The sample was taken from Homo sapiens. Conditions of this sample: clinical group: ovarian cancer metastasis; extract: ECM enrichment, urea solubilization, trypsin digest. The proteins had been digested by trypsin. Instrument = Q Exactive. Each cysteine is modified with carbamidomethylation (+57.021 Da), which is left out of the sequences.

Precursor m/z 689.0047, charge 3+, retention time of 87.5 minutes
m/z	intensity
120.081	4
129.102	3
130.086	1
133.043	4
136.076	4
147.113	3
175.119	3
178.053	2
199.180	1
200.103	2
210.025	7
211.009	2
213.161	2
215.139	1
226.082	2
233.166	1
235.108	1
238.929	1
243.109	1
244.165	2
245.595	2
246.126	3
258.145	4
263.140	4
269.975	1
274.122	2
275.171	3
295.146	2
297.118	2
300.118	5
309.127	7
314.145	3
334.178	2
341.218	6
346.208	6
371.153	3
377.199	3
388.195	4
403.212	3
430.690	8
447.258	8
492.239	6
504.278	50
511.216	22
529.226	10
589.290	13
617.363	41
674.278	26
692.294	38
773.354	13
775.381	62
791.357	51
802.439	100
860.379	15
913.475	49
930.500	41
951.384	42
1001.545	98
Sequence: PSDAGTYVCLAQNALGTAQK - almost certain, 99%
Modifications: only the fixed ones | Error: -1.1 ppm | Intensity explained: 79% | Backbone bonds with an ion: 15 of 19 | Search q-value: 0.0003 | From protein: Basement membrane-specific heparan sulfate proteoglycan core protein (HSPG2, P98160) | Species: Homo sapiens
Assigned peaks: 129.102 y1-H2O; 130.086 y1-NH3; 133.043 immonium C(cam); 136.076 immonium Y; 147.113 y1; 200.103 internal AQ; 243.109 internal QN; 246.126 internal CL-CO; 258.145 y2-NH3; 263.140 internal YV; 274.122 internal CL; 275.171 y2; 300.118 b3; 314.145 internal AQN; 346.208 y3; 371.153 b4; 447.258 y4; 504.278 y5; 511.216 b6-H2O; 529.226 b6; 617.363 y6; 674.278 b7-H2O; 692.294 b7; 773.354 b8-H2O; 791.357 b8; 802.439 y8; 913.475 y9-NH3; 930.500 y9; 951.384 b9; 1001.545 y10